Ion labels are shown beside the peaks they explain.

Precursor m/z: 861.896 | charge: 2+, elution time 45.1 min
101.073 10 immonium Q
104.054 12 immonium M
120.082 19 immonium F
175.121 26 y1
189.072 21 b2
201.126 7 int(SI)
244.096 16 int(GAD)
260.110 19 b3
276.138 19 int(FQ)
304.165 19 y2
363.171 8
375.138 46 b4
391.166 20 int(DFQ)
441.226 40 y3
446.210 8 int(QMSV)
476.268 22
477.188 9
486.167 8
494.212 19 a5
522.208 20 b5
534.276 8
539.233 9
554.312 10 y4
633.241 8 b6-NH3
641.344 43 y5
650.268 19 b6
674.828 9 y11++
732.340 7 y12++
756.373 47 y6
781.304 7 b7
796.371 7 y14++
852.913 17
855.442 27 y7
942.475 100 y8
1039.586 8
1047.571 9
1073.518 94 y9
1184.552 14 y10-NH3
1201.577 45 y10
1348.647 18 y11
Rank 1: MGADFQMSVDSIHER (confidence 99%)
Share of listed intensity explained: 89%; Bond coverage: 14 of 14; Observed mass: 1721.777 Da; Residues the ladder does not order: none

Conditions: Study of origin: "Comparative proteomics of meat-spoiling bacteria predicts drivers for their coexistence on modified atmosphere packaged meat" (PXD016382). Proteins were digested with trypsin. Peptides were fragmented with HCD and the spectra were recorded on Q Exactive HF-X.